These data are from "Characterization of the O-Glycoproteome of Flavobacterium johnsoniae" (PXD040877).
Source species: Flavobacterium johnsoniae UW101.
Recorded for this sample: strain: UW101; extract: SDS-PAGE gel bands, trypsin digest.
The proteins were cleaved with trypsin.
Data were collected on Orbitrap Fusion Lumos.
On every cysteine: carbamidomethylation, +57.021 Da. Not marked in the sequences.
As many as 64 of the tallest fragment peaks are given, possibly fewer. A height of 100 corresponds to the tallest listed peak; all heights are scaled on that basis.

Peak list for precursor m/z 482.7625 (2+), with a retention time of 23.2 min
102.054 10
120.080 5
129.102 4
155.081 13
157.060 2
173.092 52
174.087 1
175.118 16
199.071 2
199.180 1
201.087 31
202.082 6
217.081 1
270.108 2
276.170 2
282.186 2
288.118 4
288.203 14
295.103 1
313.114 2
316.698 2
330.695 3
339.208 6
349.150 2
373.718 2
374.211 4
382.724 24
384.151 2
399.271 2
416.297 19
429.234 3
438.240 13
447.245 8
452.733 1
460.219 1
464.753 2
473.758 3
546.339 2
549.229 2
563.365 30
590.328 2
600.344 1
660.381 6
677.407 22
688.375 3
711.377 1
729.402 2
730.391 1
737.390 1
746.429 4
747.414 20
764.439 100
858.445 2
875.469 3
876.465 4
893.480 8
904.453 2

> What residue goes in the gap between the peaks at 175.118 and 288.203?
Between the peaks lies a gap of 113.085, matching leucine or isoleucine (L/I), for which the residue mass is 113.084.

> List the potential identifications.
AESNFKLR
ID confidence: 99%
Could also be: none close

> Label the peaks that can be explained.
102.054  immonium E
120.080  immonium F
173.092  a2
174.087  int SN-CO
175.118  y1
199.071  int ES-H2O
201.087  b2
202.082  int SN
217.081  int ES
270.108  b3-H2O
276.170  int FK
282.186  y4^2
288.118  b3
288.203  y2
330.695  y5-NH3^2
339.208  y5^2
349.150  int SNF
373.718  y6-H2O^2
374.211  y6-NH3^2
382.724  y6^2
384.151  b4-H2O
399.271  y3-NH3
416.297  y3
438.240  y7-H2O^2
447.245  y7^2
473.758  prec-H2O^2
546.339  y4-NH3
549.229  b5
563.365  y4
660.381  y5-NH3
677.407  y5
746.429  y6-H2O
747.414  y6-NH3
764.439  y6
875.469  y7-H2O
893.480  y7

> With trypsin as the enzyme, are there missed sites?
Missed after K6; count 1.

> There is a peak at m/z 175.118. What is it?
The peak at m/z 175.118 is the ion y1, which here means the last residue (R), charge 1+.

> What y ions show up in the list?
y1, y2, y3, y4, y5, y6 and y7.

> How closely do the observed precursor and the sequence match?
Calculation gives m/z 482.7642, hence an error of -3.5 ppm.